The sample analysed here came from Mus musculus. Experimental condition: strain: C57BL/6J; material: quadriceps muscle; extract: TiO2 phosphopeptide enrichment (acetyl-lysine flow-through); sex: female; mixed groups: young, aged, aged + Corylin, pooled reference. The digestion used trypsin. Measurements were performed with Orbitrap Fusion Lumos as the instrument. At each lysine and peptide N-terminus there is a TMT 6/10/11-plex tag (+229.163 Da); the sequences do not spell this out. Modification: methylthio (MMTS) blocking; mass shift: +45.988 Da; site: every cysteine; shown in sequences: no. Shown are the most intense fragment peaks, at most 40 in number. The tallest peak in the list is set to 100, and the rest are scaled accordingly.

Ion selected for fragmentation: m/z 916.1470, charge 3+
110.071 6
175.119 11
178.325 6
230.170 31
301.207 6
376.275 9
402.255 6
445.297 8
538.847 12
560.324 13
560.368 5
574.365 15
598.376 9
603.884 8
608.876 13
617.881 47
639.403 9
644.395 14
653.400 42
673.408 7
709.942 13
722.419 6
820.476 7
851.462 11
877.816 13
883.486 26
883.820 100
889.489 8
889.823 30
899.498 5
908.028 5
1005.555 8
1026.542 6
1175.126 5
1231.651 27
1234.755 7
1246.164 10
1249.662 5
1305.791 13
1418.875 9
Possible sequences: {"ATLTFS(+79.97)HLNKEDEGLYTIR": 0.50, "ATLT(+79.97)FSHLNKEDEGLYTIR": 0.40}
Protein: Myomesin-1 (Myom1, Q62234)
Residues: 445-463
Organism: Mus musculus
Peaks accounted for (first sequence): 110.071 (immonium H), 175.119 (y1), 230.170 (cleaved tag), 301.207 (b1), 402.255 (b2), 598.376 (b4-H2O), 722.419 (y6), 851.462 (y7), 883.486 (p-H3PO4^3), 899.498 (b12-H3PO4^2)